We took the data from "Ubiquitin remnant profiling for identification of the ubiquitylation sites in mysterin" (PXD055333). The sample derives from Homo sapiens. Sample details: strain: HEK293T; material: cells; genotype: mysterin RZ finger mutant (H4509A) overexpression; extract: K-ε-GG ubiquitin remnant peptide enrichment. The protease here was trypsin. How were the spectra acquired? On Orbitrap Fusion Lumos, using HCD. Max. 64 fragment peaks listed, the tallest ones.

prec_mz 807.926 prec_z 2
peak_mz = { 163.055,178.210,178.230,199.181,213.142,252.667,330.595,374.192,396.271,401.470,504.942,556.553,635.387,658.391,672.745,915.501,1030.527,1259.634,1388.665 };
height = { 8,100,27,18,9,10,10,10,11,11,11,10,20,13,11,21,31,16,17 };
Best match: LLETQDGAEK[GG]QLR
Estimated confidence: 0.90
Mods: a diglycine remnant of ubiquitin on K10 | Intensity explained: 28% | Backbone bonds with an ion: 4 of 12 | Protein's organism: Homo sapiens | Residues whose order the peaks leave open: T4-Q5, G7-R13
Assignments:
m/z 199.18: a2
m/z 915.50: y7
m/z 1030.53: y8
m/z 1259.63: y10
m/z 1388.67: y11